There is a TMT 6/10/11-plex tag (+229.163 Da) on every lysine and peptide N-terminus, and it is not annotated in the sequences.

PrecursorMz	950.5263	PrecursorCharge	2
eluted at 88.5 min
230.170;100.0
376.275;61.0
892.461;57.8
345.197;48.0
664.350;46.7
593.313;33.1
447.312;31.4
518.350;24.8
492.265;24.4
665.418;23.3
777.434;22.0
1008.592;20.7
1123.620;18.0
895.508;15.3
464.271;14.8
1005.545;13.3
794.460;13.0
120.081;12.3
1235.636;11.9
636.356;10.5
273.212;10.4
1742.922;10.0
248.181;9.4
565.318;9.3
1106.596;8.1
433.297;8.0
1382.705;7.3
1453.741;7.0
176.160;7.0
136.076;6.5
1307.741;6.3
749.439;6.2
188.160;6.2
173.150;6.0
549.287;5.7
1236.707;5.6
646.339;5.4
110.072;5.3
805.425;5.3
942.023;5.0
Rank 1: DFTAIDLTEFAAK
Conf.: 0.99
Bonds covered: 12 of 12; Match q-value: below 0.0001; Taxon: Equus caballus; Order taken from the database: none
Interpreted peaks: 230.170 -> cleaved tag, 376.275 -> y1, 892.461 -> b6, 345.197 -> b1, 664.350 -> b4, 593.313 -> b3, 447.312 -> y2, 518.350 -> y3, 492.265 -> b2, 665.418 -> y4, 777.434 -> b5, 1008.592 -> y7, 1123.620 -> y8, 895.508 -> y6, 464.271 -> a2, 1005.545 -> b7, 794.460 -> y5, 120.081 -> Imm-F, 1235.636 -> b9, 636.356 -> a4, 565.318 -> a3, 1106.596 -> b8, 1382.705 -> b10, 1453.741 -> b11, 1307.741 -> y10, 749.439 -> a5, 1236.707 -> y9, 646.339 -> b4-H2O

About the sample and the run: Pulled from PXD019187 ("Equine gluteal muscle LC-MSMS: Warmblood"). The sample derives from Equus caballus. Sample details: strain: Warmblood; material: gluteus medius muscle; mixed groups: myofibrillar myopathy and control horses in one TMT10 set; extract: RIPA buffer protein extract, tryptic peptides. Proteolysis: trypsin. Spectrometer: Q Exactive HF.